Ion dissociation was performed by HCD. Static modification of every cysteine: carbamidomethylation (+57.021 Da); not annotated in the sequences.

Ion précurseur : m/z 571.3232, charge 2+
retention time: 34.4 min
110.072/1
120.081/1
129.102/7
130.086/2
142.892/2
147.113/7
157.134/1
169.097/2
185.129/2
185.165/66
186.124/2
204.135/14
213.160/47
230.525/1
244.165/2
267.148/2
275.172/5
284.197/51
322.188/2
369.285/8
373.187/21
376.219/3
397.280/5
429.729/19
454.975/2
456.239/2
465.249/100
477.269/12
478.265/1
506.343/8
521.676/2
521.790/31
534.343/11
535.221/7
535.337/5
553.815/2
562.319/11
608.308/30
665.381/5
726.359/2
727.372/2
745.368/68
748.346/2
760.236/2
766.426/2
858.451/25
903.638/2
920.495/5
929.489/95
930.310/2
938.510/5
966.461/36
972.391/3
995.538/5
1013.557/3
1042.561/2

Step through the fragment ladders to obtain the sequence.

For precursor m/z 571.3232 and charge 2+: neutral mass 1140.632 Da.

y series, reading in from the C-terminus, initial value water plus a proton (19.018):
y1 147.113: +128.095 = K
y2 204.135: +57.022 = G
y3 275.172: +71.037 = A
y4 376.219: +101.047 = T
y5 477.269: +101.050 = T
y6 608.308: +131.039 = M
y7 745.368: +137.060 = H
y8 858.451: +113.083 = L/I
y9 929.489: +71.038 = A
From the last y ion to the whole peptide (MH+): 212.15 = possibly L/I + V

Series: b; read from: N-terminus; start: a proton (1.007):
b2 213.160: +212.153 = possibly L/I + V
b3 284.197: +71.037 = A
b4 397.280: +113.083 = L/I
b5 534.343: +137.063 = H
b6 665.381: +131.038 = M
b7 766.426: +101.045 = T
b9 938.510: +172.084 = possibly A + T
b10 995.538: +57.028 = G
How far from the last b ion to MH+ minus water? 128.09 = K

Partial sequence: [gap 212.153]ALHMTTAGK. Any L could be I.

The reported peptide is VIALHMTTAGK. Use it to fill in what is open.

VI accounts for the 212.153 gap (calc. 212.152).
Calculated mass 1140.633 Da; observed 1140.632 Da.

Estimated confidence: very high
Peak assignments: 465.249 -> y9^2, 929.489 -> y9, 745.368 -> y7, 185.165 -> a2, 284.197 -> b3, 213.160 -> b2, 521.790 -> y10^2, 608.308 -> y6, 858.451 -> y8, 373.187 -> y7^2, 429.729 -> y8^2, 204.135 -> y2, 477.269 -> y5, 562.319 -> prec-18^2, 534.343 -> b5, 369.285 -> a4, 506.343 -> a5, 129.102 -> y1-18, 147.113 -> y1, 995.538 -> b10, 397.280 -> b4, 275.172 -> y3, 665.381 -> b6, 920.495 -> b9-18, 938.510 -> b9, 376.219 -> y4, 185.129 -> int(IA), 766.426 -> b7, 322.188 -> int(ALH), 186.124 -> y2-18, 130.086 -> y1-17, 456.239 -> y9-18^2, 110.072 -> immonium H, 157.134 -> int(IA-28)